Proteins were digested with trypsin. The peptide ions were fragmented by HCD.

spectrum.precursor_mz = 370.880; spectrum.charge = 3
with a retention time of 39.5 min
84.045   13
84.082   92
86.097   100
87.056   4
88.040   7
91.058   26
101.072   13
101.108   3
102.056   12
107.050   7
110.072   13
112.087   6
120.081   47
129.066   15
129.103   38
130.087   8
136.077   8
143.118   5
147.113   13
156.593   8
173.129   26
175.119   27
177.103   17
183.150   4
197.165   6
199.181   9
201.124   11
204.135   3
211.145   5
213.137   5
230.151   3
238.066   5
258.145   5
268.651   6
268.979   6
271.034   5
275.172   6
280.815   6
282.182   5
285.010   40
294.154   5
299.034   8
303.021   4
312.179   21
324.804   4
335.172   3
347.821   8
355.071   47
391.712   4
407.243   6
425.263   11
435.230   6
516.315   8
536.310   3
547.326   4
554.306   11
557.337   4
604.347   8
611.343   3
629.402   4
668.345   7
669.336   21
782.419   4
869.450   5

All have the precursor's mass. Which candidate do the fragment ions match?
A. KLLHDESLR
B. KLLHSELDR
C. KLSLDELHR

Chosen: C (KLSLDELHR).

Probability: 99%
Peaks accounted for: y1 at 175.119; y2 at 312.179; y2 2+ at 156.593; y3 at 425.263; y3 2+ at 213.137; y4 at 554.306; y5 at 669.336; y5 2+ at 335.172; y6 at 782.419; y6 2+ at 391.712; y7 at 869.450; y7 2+ at 435.230; b5 at 557.337; y4-H2O 2+ at 268.651; a1 at 101.108; imm(E-H2O) at 84.045; imm(K-NH3) at 84.082; imm(L/I) at 86.097; imm(D) at 88.040; imm(E) at 102.056; imm(H) at 110.072; imm(R-NH3) at 112.087